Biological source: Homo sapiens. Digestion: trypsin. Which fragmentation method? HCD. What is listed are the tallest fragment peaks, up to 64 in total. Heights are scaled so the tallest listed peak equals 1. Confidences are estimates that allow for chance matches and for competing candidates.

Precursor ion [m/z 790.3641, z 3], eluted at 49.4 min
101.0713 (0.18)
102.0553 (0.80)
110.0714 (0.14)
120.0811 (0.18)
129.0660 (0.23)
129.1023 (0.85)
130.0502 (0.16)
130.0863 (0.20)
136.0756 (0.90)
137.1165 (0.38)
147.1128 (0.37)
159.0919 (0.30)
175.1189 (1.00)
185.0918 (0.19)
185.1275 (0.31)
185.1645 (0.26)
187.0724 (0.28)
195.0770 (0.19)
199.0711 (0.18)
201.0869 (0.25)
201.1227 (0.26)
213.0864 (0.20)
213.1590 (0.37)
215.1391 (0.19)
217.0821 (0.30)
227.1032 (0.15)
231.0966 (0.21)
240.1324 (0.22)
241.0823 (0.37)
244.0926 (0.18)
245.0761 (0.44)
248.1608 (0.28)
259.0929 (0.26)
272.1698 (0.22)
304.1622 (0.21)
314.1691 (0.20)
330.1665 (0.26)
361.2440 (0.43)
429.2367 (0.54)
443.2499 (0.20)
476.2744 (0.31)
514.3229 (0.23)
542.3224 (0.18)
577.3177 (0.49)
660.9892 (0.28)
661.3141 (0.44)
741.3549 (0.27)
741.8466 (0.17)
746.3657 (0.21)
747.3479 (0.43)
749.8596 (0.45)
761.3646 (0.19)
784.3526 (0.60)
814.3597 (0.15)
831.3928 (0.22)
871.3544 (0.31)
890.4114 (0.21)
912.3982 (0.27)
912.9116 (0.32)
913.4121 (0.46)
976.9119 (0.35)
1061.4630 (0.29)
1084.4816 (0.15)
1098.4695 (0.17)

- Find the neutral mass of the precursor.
  Take the m/z, subtract 1.00728, multiply what remains by 3, and you get 2368.070 Da.

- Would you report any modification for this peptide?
  No.

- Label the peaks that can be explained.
  175.1189 (y1), 304.1622 (y2), 761.3646 (y6), 890.4114 (y7), 749.8596 (y12++), 831.3928 (y13++), 912.9116 (y14++), 747.3479 (y18+++), 187.0724 (b2), 871.3544 (b7), 912.3982 (b15++), 976.9119 (b16++), 741.3549 (y12-NH3++), 102.0553 (a1), 784.3526 (prec-H2O+++), 136.0756 (Y immonium), 913.4121 (y14++ 13C)

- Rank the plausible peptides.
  {"EGSDRYYPPREEETNEIER": "99%"}